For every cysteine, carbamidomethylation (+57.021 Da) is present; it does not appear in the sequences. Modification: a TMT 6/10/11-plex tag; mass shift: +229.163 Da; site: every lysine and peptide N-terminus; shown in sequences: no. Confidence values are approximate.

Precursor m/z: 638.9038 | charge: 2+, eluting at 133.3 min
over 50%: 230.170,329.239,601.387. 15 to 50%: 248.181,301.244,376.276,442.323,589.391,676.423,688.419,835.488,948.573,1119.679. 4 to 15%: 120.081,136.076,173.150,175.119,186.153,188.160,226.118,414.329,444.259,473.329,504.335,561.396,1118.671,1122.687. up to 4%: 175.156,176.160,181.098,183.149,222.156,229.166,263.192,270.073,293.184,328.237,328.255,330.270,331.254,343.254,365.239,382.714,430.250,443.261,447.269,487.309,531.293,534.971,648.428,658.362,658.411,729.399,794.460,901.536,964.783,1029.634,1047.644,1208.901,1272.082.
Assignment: VIFSPQK, probability 0.99
Modifications: only the fixed ones
Formula: C55[13C]8H103N11[15N]2O14
Precursor mass error: -2.0 ppm
Share of listed intensity explained: 75%
Precursor neutral mass: 1275.793 Da
Residues the ladder does not order: none
Peak assignments: {"y1": 376.276, "y2": 504.335, "y3": 601.387, "y4": 688.419, "y5": 835.488, "y6": 948.573, "b1": 329.239, "b2": 442.323, "b3": 589.391, "b4": 676.423, "b6": 901.536, "y2-17": 487.309, "b4-18": 658.411, "a1": 301.244, "a2": 414.329, "a3": 561.396, "a4": 648.428, "internal PQ": 226.118, "F immonium": 120.081, "tag ion": 230.170}

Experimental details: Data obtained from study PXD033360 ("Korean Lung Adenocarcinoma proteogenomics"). Organism: Homo sapiens. Experimental condition: material: lung tissue; clinical group: never-smoker lung adenocarcinoma without EGFR or ALK alteration; extract: tryptic peptides, high-pH reversed-phase fraction, global proteome; fraction: 4. Proteins were digested with trypsin. Mass spectrometer: Q Exactive. Fragmentation method: HCD.